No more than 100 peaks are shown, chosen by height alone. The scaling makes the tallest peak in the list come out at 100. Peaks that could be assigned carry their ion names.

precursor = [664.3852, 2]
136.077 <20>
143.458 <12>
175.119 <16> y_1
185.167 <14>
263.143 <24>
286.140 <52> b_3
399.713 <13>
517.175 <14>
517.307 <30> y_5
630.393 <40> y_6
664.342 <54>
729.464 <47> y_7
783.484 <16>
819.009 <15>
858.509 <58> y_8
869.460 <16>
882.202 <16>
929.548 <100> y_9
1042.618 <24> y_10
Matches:
#1 ADVLAEVITAAVR (99%)
PTMs: none | Formula: C58H102N16O19 | Calculated mass: 1326.7507 Da | Error: +3.9 ppm | Intensity explained: 63% | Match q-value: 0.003 | Source protein: A-kinase anchor protein 8 (AKAP8, O43823) | Location: 575-587 | Species: Homo sapiens | Stretches of unproven order: A1-V3, T9-V12

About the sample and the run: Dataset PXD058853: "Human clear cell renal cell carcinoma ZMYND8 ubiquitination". The sample material stems from Homo sapiens. Sample details: strain: HEK293T; material: cell lysate immunoprecipitate; genotype: overexpression of tagged ZMYND8, ubiquitin and SPOP. The enzyme used for digestion was trypsin. Recorded on LTQ Orbitrap Elite. Peaks come from MaxQuant's processed lists, in which most multiply charged fragments are given as 1+.